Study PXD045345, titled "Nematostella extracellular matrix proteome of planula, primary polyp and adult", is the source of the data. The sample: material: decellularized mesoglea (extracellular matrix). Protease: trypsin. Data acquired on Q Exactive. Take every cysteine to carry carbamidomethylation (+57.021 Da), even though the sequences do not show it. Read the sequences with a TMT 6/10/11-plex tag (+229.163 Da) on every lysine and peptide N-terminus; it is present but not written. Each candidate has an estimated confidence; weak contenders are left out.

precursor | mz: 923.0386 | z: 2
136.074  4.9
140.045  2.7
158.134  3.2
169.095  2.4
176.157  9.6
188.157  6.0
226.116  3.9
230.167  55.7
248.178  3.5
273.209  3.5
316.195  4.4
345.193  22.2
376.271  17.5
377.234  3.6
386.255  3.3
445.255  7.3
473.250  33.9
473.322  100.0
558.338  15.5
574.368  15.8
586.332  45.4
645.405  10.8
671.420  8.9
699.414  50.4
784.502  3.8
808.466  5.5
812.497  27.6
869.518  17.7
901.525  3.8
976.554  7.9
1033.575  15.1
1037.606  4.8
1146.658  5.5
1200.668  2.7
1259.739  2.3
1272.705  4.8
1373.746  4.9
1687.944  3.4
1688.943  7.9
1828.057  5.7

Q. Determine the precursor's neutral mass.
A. Mass (neutral) 1844.063 Da, computed as (m/z − 1.00728) × 2.

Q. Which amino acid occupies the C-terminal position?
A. Lysine, written K.

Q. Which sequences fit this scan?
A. DQLLLGPAYATPK [99%]

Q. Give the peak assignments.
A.
ion	m/z
immonium Y	136.074
internal PA	169.095
internal GPA	226.116
whole tag	230.167
b1	345.193
y1	376.271
a2	445.255
b2	473.250
y2	473.322
a3	558.338
y3	574.368
b3	586.332
y4	645.405
a4	671.420
b4	699.414
a5	784.502
y5	808.466
b5	812.497
b6	869.518
y7	976.554
y8	1033.575
b8	1037.606
y9	1146.658
b9	1200.668
y10	1259.739

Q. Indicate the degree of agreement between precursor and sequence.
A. The expected m/z is 923.0479, making the error -10.1 ppm.

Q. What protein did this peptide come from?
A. Trifunctional enzyme subunit beta, mitochondrial (NEMVEDRAFT_v1g120584, A7SJI9), residues 312 to 324.

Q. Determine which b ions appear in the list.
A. b1, b2, b3, b4, b5, b6, b8 and b9.